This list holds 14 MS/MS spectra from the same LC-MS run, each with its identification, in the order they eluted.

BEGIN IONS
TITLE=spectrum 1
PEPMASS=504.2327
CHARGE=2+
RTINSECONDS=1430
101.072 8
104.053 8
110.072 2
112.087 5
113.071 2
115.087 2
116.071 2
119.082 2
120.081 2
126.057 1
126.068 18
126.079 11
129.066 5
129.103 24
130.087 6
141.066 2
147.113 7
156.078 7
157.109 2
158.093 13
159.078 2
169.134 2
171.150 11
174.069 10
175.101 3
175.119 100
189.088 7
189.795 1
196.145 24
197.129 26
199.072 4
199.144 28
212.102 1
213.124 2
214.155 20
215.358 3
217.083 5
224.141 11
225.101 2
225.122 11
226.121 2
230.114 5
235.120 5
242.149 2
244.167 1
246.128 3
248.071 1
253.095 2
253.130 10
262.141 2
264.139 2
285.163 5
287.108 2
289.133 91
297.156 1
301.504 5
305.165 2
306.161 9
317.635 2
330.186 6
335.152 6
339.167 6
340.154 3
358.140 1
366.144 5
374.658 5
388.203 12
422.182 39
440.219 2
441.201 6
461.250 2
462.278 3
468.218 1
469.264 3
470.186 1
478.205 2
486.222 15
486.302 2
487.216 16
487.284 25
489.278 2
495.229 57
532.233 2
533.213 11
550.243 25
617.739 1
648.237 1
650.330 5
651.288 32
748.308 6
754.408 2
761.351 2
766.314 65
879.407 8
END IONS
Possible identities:
- QLDTQSC[+57.0215]R (99%)
Matched intensity: 50%
Observed mass: 1006.451 Da
Residues the ladder does not order: none
Fragment annotation: 101.072 a1, 112.087 Imm-R-NH3, 157.109 y1-H2O, 158.093 y1-NH3, 175.119 y1, 189.088 int(DT-CO), 199.072 int(DT-H2O), 212.102 int(TQ-H2O), 214.155 a2, 217.083 int(DT), 224.141 b2-H2O, 225.122 b2-NH3, 230.114 int(TQ), 242.149 b2, 248.071 int(SC[+57.0215]), 317.635 y5-NH3²⁺, 335.152 y2, 339.167 b3-H2O, 340.154 b3-NH3, 374.658 y6-H2O²⁺, 422.182 y3, 440.219 b4-H2O, 441.201 b4-NH3, 495.229 p-H2O²⁺, 532.233 y4-H2O, 533.213 y4-NH3, 550.243 y4, 651.288 y5, 748.308 y6-H2O, 766.314 y6, 879.407 y7

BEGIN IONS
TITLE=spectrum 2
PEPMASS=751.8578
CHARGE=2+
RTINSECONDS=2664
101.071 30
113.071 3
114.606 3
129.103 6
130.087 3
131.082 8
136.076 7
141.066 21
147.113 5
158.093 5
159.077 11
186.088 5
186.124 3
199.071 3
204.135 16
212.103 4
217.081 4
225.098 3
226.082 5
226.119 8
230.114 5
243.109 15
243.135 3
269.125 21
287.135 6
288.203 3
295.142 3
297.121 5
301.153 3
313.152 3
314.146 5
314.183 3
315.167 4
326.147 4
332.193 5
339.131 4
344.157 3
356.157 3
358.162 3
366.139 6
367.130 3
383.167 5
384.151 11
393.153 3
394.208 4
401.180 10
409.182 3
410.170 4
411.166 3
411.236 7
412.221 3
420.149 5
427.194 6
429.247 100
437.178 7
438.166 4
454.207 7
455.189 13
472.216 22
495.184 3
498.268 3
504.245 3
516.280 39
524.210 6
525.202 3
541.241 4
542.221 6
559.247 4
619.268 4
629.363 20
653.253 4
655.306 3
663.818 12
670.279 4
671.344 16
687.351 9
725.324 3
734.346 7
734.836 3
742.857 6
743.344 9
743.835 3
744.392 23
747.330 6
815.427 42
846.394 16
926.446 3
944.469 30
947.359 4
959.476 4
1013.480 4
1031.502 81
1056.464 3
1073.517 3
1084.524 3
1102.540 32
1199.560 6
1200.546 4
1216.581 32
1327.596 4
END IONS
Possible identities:
- GTQNASEADLSPQGK (99%)
Matched intensity: 78%
Observed mass: 1501.701 Da
Residues the ladder does not order: G1-T2
Fragment annotation: 101.071 Imm-Q, 129.103 y1-H2O, 130.087 y1-NH3, 131.082 a2, 141.066 b2-H2O, 147.113 y1, 158.093 int(NA-CO), 159.077 b2, 186.088 int(NA), 186.124 y2-H2O, 204.135 y2, 212.103 int(TQ-H2O), 226.119 int(PQ), 230.114 int(TQ), 243.109 int(QN), 269.125 b3-H2O, 287.135 b3, 295.142 int(SPQ-H2O), 313.152 int(SPQ), 314.146 int(QNA), 314.183 y3-H2O, 315.167 y3-NH3, 326.147 int(TQN-H2O), 332.193 y3, 344.157 int(TQN), 383.167 b4-H2O, 384.151 b4-NH3, 401.180 b4, 411.236 y4-H2O, 412.221 y4-NH3, 429.247 y4, 454.207 b5-H2O, 455.189 b5-NH3, 472.216 b5, 498.268 y5-H2O, 516.280 y5, 541.241 b6-H2O, 542.221 b6-NH3, 559.247 b6, 629.363 y6, 663.818 y13-H2O²⁺, 670.279 b7-H2O, 742.857 p-H2O²⁺, 743.344 p-NH3²⁺, 744.392 y7, 815.427 y8, 944.469 y9, 1031.502 y10, 1056.464 b11-H2O, 1084.524 y11-H2O, 1102.540 y11, 1199.560 y12-NH3, 1216.581 y12
Probably co-isolated: DTTNNIVQDGNGEK, charge 2, m/z 752.85; its peaks: 217.081 b2, 504.245 y5, 619.268 y6, 747.330 y7, 846.394 y8, 959.476 y9, 1073.517 y10

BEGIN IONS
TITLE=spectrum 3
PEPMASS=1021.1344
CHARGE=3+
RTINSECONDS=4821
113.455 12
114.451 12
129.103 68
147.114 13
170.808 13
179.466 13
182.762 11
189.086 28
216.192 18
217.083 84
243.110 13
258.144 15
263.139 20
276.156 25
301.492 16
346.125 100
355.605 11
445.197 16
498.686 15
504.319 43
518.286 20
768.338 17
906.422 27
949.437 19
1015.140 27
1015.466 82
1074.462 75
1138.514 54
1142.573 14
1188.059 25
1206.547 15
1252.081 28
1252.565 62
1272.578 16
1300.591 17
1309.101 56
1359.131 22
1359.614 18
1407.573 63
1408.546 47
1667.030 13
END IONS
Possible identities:
- SEEVNGAVKPEVSAEKDEEEEEELEEK (90%)
Matched intensity: 67%
Observed mass: 3060.381 Da
Residues the ladder does not order: S1-E2, G6-A7, P10-E15, D17-E23, L24-E25
Fragment annotation: 129.103 y1-H2O, 147.114 y1, 189.086 a2, 217.083 b2, 243.110 int(NGA), 258.144 y2-H2O, 276.156 y2, 346.125 b3, 445.197 b4, 518.286 y4, 768.338 y12²⁺, 1015.140 p-H2O³⁺, 1015.466 p-NH3³⁺, 1074.462 y18²⁺, 1138.514 y19²⁺, 1188.059 y20²⁺, 1252.081 y22²⁺, 1272.578 b23²⁺, 1300.591 y23-NH3²⁺, 1309.101 y23²⁺, 1407.573 y11

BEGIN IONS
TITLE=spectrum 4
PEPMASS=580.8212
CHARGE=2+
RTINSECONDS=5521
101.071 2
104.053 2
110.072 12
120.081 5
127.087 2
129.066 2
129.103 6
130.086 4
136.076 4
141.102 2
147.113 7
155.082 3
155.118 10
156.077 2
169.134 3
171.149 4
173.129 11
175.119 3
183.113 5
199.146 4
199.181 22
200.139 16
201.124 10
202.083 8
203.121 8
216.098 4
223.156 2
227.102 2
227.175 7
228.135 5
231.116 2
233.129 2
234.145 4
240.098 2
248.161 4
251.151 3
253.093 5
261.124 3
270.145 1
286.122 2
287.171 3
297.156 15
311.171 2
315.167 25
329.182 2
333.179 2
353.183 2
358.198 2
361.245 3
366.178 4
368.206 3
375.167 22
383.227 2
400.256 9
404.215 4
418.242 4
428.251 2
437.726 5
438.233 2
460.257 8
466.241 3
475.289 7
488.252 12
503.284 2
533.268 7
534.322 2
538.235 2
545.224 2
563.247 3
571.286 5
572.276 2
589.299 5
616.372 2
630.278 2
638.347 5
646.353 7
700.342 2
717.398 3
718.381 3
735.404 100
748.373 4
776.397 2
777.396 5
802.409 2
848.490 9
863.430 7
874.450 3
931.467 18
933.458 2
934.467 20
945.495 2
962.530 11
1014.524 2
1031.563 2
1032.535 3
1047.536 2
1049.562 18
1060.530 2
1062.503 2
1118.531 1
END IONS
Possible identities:
- LIASC[+57.0215]LVAGEK (99%)
Matched intensity: 18%
Observed mass: 1159.628 Da
Residues the ladder does not order: G9-E10
Fragment annotation: 129.103 y1-H2O, 130.086 y1-NH3, 147.113 y1, 199.181 a2, 227.175 b2, 315.167 y3-H2O, 333.179 y3, 404.215 y4, 503.284 y5, 616.372 y6, 776.397 y7, 863.430 y8, 934.467 y9, 1014.524 b10, 1047.536 y10

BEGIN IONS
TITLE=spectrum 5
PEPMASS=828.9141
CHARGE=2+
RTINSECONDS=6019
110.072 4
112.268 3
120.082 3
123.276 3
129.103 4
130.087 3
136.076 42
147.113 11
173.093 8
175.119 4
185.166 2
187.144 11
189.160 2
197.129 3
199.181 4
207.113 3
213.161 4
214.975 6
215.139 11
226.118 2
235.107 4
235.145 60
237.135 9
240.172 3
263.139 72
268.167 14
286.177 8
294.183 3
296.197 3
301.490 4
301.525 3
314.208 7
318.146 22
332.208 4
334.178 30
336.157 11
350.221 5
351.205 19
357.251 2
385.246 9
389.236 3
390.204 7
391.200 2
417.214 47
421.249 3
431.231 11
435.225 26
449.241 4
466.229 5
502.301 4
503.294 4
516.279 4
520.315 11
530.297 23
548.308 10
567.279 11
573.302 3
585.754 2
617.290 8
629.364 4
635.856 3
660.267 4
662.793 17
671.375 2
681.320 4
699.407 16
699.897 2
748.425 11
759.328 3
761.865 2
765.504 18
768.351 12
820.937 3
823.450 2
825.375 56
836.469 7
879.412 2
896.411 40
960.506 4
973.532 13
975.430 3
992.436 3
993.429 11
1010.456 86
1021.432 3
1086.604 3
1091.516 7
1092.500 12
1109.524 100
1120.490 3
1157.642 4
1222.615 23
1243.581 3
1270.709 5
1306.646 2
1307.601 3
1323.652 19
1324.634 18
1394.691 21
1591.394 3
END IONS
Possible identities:
- VYATIVNAGSNTDGFK (99%)
Matched intensity: 77%
Observed mass: 1655.814 Da
Residues the ladder does not order: V1-Y2
Fragment annotation: 120.082 Imm-F, 129.103 y1-H2O, 130.087 y1-NH3, 136.076 Imm-Y, 147.113 y1, 173.093 int(AT), 185.166 int(IV-CO), 187.144 int(TI-CO), 197.129 int(TI-H2O), 207.113 int(YA-CO), 213.161 int(IV), 215.139 int(TI), 235.107 int(YA), 235.145 a2, 263.139 b2, 268.167 int(ATI-H2O), 286.177 int(ATI), 294.183 y2, 296.197 int(TIV-H2O), 314.208 int(TIV), 318.146 int(YAT-H2O), 334.178 b3, 336.157 int(YAT), 351.205 y3, 385.246 int(ATIV), 417.214 b4-H2O, 435.225 b4, 449.241 int(YATI), 466.229 y4, 520.315 a5, 530.297 b5-H2O, 548.308 b5, 567.279 y5, 629.364 b6-H2O, 681.320 y6, 768.351 y7, 825.375 y8, 896.411 y9, 992.436 y10-H2O, 993.429 y10-NH3, 1010.456 y10, 1091.516 y11-H2O, 1092.500 y11-NH3, 1109.524 y11, 1222.615 y12, 1323.652 y13, 1394.691 y14

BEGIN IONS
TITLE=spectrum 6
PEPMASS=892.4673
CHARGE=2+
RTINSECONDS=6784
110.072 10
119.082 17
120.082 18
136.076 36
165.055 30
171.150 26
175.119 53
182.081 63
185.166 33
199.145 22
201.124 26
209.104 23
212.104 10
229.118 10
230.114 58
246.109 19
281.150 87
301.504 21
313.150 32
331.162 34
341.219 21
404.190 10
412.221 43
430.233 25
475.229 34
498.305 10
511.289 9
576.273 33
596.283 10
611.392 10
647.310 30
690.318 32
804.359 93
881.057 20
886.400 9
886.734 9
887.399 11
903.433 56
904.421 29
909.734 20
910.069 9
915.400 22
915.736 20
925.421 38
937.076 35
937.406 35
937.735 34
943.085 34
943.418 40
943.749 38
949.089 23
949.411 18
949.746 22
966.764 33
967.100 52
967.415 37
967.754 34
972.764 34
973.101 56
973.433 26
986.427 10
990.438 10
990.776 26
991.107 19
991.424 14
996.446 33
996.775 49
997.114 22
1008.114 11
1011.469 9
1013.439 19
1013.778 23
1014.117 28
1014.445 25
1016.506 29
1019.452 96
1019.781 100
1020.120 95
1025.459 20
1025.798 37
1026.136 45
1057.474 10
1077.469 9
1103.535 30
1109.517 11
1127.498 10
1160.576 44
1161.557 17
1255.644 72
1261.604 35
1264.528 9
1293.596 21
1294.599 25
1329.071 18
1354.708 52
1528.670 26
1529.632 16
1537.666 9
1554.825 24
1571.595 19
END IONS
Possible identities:
- TQTVVC[+57.0215]QQLDLTHLK (90%)
Matched intensity: 13%
Observed mass: 1782.920 Da
Residues the ladder does not order: T1-Q2, C6-D10, T12-K15
Fragment annotation: 110.072 Imm-H, 212.104 b2-H2O, 230.114 b2, 313.150 b3-H2O, 331.162 b3, 412.221 b4-H2O, 430.233 b4, 498.305 y4, 511.289 b5-H2O, 611.392 y5, 1255.644 y10, 1354.708 y11, 1554.825 y13

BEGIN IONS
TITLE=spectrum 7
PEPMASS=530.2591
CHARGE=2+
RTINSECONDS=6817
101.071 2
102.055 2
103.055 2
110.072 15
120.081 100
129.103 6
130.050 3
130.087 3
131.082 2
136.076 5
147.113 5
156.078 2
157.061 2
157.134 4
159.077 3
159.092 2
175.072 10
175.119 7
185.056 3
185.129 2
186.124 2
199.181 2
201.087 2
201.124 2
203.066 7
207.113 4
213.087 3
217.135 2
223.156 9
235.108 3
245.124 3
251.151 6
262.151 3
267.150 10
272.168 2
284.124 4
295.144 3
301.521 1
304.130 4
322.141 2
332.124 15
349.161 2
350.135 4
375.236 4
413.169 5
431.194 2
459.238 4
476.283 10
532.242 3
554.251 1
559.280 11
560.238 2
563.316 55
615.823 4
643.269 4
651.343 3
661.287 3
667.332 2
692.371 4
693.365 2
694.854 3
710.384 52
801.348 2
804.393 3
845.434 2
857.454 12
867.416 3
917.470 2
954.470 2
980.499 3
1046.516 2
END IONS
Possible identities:
- DSFFSTISR (99%)
Matched intensity: 65%
Observed mass: 1058.504 Da
Residues the ladder does not order: D1-S2
Fragment annotation: 120.081 Imm-F, 175.072 a2, 175.119 y1, 185.056 b2-H2O, 201.124 int(IS), 203.066 b2, 207.113 int(SF-CO), 235.108 int(SF), 245.124 y2-NH3, 262.151 y2, 267.150 int(FF-CO), 295.144 int(FF), 322.141 a3, 332.124 b3-H2O, 350.135 b3, 375.236 y3, 476.283 y4, 563.316 y5, 692.371 y6-H2O, 710.384 y6, 857.454 y7

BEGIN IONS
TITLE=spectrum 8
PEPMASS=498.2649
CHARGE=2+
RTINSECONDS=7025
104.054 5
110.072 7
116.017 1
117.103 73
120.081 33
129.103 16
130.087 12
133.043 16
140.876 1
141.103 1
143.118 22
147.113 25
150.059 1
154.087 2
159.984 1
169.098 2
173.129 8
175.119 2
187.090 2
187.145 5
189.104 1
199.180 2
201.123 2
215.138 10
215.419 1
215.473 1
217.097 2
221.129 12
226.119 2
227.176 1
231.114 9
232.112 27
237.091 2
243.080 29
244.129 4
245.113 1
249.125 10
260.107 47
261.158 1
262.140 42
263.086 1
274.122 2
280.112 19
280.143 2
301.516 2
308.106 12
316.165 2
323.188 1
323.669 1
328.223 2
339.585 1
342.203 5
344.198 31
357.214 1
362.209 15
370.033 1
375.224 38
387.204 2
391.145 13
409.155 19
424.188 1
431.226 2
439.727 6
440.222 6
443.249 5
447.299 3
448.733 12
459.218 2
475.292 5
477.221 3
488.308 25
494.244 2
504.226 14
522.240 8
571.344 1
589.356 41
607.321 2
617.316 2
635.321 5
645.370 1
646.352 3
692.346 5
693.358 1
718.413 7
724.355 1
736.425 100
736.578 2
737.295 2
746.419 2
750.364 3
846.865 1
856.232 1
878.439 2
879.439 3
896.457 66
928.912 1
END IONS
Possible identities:
- VC[+57.0215]FTLLDK (99%)
Matched intensity: 74%
Observed mass: 994.515 Da
Residues the ladder does not order: none
Fragment annotation: 120.081 Imm-F, 129.103 y1-H2O, 130.087 y1-NH3, 133.043 Imm-C(cam), 147.113 y1, 187.145 int(TL-CO), 199.180 int(LL-CO), 215.138 int(TL), 221.129 int(FT-CO), 227.176 int(LL), 231.114 int(FT-H2O), 232.112 a2, 244.129 y2-H2O, 245.113 y2-NH3, 249.125 int(FT), 260.107 b2, 262.140 y2, 280.112 int(C[+57.0215]F-CO), 308.106 int(C[+57.0215]F), 328.223 int(TLL), 342.203 int(LLD), 344.198 int(FTL-H2O), 357.214 y3-H2O, 362.209 int(FTL), 375.224 y3, 391.145 int(C[+57.0215]FT-H2O), 409.155 int(C[+57.0215]FT), 439.727 y7-H2O²⁺, 440.222 y7-NH3²⁺, 443.249 int(TLLD), 448.733 y7²⁺, 475.292 int(FTLL), 488.308 y4, 522.240 int(C[+57.0215]FTL), 571.344 y5-H2O, 589.356 y5, 718.413 y6-H2O, 736.425 y6, 878.439 y7-H2O, 896.457 y7

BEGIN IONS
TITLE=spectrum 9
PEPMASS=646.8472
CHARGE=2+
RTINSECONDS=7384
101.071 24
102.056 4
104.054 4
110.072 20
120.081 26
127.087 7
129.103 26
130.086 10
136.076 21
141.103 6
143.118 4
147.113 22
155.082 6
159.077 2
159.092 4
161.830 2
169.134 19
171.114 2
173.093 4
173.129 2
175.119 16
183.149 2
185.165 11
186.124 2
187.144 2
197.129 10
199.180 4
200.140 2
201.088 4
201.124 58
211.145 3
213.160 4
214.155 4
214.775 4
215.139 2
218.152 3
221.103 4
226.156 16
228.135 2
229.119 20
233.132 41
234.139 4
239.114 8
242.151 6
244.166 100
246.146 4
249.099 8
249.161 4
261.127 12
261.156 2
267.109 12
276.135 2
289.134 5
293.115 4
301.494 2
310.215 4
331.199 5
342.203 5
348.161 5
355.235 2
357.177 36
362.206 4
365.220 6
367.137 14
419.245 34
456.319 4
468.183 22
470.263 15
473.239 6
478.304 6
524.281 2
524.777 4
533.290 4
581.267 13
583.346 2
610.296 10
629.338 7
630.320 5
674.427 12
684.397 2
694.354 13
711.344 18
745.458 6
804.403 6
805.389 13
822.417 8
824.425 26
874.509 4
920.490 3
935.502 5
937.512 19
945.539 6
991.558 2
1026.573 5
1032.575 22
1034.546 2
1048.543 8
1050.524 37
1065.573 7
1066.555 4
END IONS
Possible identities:
- M[+15.9949]ISAEAPVLFAK (95%)
Matched intensity: 27%
Observed mass: 1291.680 Da
Residues the ladder does not order: M1-I2, P7-V8
Fragment annotation: 102.056 Imm-E, 104.054 Imm-M, 120.081 Imm-F, 129.103 y1-H2O, 130.086 y1-NH3, 147.113 y1, 197.129 b2-CH4SO, 200.140 y2-H2O, 201.124 y2-NH3, 218.152 y2, 233.132 a2, 261.127 b2, 310.215 int(PVL), 348.161 b3, 365.220 y3, 478.304 y4, 674.427 y6, 745.458 y7, 874.509 y8, 945.539 y9, 1032.575 y10

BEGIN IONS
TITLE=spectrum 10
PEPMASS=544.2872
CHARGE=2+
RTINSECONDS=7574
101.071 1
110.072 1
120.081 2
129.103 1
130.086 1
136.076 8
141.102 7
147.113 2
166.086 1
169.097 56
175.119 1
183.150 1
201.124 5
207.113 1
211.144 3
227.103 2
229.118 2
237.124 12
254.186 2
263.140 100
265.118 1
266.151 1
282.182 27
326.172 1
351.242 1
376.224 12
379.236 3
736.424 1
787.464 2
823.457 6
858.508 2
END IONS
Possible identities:
- TYSFLDTIK (90%)
Matched intensity: 13%
Observed mass: 1086.560 Da
Residues the ladder does not order: T1-Y2, F4-I8
Fragment annotation: 120.081 Imm-F, 129.103 y1-H2O, 130.086 y1-NH3, 136.076 Imm-Y, 147.113 y1, 237.124 a2, 265.118 b2, 736.424 y6, 823.457 y7

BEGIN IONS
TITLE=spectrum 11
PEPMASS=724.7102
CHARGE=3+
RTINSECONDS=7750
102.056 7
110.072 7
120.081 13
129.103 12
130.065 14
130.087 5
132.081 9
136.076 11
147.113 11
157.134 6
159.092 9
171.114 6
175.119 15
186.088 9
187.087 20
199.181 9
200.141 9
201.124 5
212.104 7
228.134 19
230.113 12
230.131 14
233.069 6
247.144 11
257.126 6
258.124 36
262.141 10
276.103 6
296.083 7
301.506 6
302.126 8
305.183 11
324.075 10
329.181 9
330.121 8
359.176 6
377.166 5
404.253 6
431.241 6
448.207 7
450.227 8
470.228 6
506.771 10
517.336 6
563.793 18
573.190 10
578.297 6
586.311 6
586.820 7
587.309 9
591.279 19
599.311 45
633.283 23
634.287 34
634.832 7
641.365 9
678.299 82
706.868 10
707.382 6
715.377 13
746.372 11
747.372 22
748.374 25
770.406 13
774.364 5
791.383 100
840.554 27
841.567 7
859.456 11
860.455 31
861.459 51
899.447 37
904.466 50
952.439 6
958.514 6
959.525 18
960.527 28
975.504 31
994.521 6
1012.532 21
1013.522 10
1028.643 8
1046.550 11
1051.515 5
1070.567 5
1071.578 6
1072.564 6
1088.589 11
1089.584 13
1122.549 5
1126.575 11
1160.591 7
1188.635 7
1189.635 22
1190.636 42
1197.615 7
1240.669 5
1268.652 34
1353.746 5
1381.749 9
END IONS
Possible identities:
- LREEIEELNAAIISC[+57.0215]QQR (99%)
Matched intensity: 38%
Observed mass: 2171.109 Da
Residues the ladder does not order: L1-I5, S14-C15
Fragment annotation: 102.056 Imm-E, 175.119 y1, 257.126 int(NAA), 431.241 y3, 450.227 b7²⁺, 506.771 b8²⁺, 563.793 b9²⁺, 599.311 b10²⁺, 634.832 b11²⁺, 641.365 b5, 678.299 y5, 770.406 b6, 774.364 y6-NH3, 791.383 y6, 899.447 b7, 904.466 y7, 975.504 y8, 994.521 b8-H2O, 1012.532 b8, 1046.550 y9, 1126.575 b9, 1160.591 y10, 1197.615 b10, 1268.652 b11, 1353.746 a12, 1381.749 b12

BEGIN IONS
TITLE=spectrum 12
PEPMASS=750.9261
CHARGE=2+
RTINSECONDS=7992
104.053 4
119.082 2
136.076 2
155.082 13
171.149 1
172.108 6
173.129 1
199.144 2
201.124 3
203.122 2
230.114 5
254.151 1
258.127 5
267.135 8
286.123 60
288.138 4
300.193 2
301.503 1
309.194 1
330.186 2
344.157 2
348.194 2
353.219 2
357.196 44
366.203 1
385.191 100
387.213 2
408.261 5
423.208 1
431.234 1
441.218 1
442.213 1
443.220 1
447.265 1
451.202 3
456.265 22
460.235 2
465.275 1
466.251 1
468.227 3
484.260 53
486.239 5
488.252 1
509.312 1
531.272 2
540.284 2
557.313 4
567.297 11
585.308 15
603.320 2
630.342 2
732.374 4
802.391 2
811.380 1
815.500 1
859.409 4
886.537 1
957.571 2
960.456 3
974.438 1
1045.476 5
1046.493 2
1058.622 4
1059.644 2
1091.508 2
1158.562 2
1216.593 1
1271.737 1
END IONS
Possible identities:
- TQNVTAASAIANIVK (90%)
Matched intensity: 4%
Observed mass: 1499.838 Da
Residues the ladder does not order: T1-Q2, S8-K15
Fragment annotation: 230.114 b2, 344.157 b3, 815.500 y8, 886.537 y9, 957.571 y10, 1058.622 y11, 1271.737 y13

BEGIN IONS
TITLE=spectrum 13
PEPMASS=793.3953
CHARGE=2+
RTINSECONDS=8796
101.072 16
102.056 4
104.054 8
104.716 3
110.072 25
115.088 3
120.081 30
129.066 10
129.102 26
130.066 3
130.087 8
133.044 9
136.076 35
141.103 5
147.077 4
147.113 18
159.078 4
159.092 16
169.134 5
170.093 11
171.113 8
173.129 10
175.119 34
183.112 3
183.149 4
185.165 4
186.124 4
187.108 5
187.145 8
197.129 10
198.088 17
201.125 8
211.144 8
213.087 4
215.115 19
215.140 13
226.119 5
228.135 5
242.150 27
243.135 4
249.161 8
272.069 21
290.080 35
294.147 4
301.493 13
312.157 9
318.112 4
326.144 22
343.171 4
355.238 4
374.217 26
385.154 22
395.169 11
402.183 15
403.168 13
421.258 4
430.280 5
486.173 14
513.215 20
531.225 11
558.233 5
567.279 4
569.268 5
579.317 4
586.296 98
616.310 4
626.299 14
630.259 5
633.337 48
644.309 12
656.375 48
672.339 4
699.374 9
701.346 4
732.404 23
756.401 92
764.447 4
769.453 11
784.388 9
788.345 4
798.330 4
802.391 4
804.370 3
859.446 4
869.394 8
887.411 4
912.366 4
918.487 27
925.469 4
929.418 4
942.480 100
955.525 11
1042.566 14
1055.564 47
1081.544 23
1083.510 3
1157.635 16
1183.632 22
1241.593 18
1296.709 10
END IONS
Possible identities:
- EC[+57.0215]LQLWGIPDQAR (99%)
Matched intensity: 50%
Observed mass: 1584.776 Da
Residues the ladder does not order: E1-C2, P9-D10, Q11-A12
Fragment annotation: 101.072 Imm-Q, 102.056 a1, 133.044 Imm-C(cam), 159.092 Imm-W, 171.113 int(GI), 175.119 y1, 183.149 int(IP-CO), 211.144 int(IP), 213.087 int(PD), 242.150 int(LQ), 272.069 b2-H2O, 290.080 b2, 374.217 y3, 385.154 b3-H2O, 402.183 int(C[+57.0215]LQ), 403.168 b3, 513.215 b4-H2O, 531.225 b4, 569.268 y5-NH3, 586.296 y5, 616.310 a5, 626.299 b5-H2O, 644.309 b5, 699.374 y6, 756.401 y7, 784.388 p-H2O²⁺, 869.394 b7-H2O, 887.411 b7, 942.480 y8, 1055.564 y9, 1183.632 y10, 1296.709 y11

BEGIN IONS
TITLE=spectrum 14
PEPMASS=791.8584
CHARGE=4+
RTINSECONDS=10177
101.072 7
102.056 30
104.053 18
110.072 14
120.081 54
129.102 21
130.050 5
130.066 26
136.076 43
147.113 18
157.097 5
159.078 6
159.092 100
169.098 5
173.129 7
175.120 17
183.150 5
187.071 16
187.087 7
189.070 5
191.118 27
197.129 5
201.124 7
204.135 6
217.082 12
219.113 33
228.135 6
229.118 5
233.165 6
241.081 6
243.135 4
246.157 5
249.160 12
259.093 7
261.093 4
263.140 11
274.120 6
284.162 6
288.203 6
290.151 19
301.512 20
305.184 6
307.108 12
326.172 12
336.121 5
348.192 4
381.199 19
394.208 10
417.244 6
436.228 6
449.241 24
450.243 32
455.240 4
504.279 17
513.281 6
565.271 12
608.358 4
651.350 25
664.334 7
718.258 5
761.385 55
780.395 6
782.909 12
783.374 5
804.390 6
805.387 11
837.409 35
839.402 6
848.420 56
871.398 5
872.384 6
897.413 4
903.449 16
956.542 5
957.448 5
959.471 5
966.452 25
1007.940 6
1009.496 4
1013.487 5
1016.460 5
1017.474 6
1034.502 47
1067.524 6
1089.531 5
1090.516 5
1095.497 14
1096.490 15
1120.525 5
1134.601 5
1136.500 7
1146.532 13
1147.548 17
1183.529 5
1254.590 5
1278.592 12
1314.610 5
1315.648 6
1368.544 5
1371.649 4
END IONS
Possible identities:
- AFAWGMGTNHQLGTGEEEDVWSPVEMTGK (90%)
Matched intensity: 46%
Observed mass: 3163.404 Da
Residues the ladder does not order: A1-F2, W4-L12, T14-V20
Fragment annotation: 101.072 Imm-Q, 102.056 Imm-E, 104.053 Imm-M, 110.072 Imm-H, 120.081 Imm-F, 129.102 y1-H2O, 147.113 y1, 159.092 Imm-W, 191.118 a2, 204.135 y2, 219.113 b2, 284.162 int(SPV), 290.151 b3, 305.184 y3, 326.172 int(PVE), 381.199 y7²⁺, 436.228 y4, 565.271 y5, 664.334 y6, 761.385 y7, 848.420 y8, 897.413 y16²⁺, 1017.474 y9-NH3, 1034.502 y9, 1183.529 b11-H2O, 1314.610 b12, 1371.649 b13

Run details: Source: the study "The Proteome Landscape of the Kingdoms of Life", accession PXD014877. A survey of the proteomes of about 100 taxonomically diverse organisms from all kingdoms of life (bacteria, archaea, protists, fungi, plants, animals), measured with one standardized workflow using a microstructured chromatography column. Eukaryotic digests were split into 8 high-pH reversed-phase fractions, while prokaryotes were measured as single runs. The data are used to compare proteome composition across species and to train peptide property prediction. Experimental condition: organism: Gallus gallus; fraction: high-pH fraction 7. Proteolytic enzyme: trypsin. Instrument: Q Exactive (fragmentation by HCD).